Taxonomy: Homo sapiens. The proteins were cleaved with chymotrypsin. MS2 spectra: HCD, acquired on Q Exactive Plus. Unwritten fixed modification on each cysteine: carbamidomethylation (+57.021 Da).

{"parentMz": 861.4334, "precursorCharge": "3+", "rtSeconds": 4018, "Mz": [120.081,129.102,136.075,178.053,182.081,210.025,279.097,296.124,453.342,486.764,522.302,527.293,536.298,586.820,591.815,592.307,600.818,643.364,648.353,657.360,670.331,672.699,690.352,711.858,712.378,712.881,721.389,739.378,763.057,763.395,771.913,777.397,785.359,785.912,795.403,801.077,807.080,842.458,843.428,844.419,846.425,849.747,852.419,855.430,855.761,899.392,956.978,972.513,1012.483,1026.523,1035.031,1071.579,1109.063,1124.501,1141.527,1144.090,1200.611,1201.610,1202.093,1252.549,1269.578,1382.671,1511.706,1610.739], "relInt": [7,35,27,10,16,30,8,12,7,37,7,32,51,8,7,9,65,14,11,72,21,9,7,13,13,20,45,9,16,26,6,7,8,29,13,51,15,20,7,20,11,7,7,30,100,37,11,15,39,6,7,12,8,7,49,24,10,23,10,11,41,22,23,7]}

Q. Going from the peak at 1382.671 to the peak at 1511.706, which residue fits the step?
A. The peaks are 129.035 apart, matching glutamate (E) with residue mass 129.043.

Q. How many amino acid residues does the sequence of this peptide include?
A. Length: 21 residues.

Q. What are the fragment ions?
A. 182.081 [y1+ +Y]; 296.124 [y2+ +N]; 670.331 [y5+ +RFA]; 785.359 [y6+ +D]; 899.392 [y7+ +N]; 1012.483 [y8+ +L]; 1141.527 [y9+ +E]; 1269.578 [y10+ +Q]; 1382.671 [y11+ +L]; 1511.706 [y12+ +E]; 844.419 [b7+]; 972.513 [b8+ +K]; 486.764 [b8++]; 1071.579 [b9+ +V]; 536.298 [b9++]; 1200.611 [b10+ +E]; 600.818 [b10++]; 657.360 [b11++ +L]; 721.389 [b12++ +Q]; 785.912 [b13++ +E]; 842.458 [b14++ +L]; 956.978 [b16++ +ND]; 1035.031 [b17++ +R]; 1144.090 [b19++ +FA]; 279.097 [y2-NH3+]; 1124.501 [y9-NH3+]; 1252.549 [y10-NH3+]; 527.293 [b9-H2O++]; 591.815 [b10-H2O++]; 592.307 [b10-NH3++]; 648.353 [b11-H2O++]; 712.378 [b12-H2O++]; 712.881 [b12-NH3++]; 777.397 [b13-NH3++]; 1026.523 [b17-NH3++]; 855.430 [p-H2O+++]; 855.761 [p-NH3+++]; 120.081 [Imm-F]; 136.075 [Imm-Y]

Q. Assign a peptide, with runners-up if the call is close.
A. KNTRTNEKVELQELNDRFANY
Chance of being right: 99%